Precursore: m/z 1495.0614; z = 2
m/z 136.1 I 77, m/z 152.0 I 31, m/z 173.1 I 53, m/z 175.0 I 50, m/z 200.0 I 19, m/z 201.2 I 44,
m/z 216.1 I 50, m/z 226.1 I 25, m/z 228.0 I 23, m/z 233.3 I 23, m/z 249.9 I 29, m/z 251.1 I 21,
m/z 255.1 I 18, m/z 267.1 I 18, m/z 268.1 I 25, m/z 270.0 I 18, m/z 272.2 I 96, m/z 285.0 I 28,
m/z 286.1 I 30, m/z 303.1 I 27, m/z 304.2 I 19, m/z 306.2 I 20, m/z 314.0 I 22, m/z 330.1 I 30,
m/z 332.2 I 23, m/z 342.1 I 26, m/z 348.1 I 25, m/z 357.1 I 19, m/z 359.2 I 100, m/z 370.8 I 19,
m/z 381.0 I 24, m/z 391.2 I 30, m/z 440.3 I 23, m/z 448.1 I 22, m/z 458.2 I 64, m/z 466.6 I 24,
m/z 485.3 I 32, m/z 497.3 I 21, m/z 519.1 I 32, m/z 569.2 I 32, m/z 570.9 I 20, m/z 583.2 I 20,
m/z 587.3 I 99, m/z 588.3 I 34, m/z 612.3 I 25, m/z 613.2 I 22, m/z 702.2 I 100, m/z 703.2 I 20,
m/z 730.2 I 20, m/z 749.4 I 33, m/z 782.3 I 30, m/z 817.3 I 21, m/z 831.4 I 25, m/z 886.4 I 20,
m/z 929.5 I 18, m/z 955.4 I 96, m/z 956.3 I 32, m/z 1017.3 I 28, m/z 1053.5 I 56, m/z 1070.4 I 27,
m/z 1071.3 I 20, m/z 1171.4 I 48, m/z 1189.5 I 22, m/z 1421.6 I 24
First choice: unidentified
Neutral mass: 2988.108 Da

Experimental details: The origin of the sample is Mus musculus. These spectra were measured on Orbitrap Fusion Lumos. Fragment tolerance: 0.5 m/z.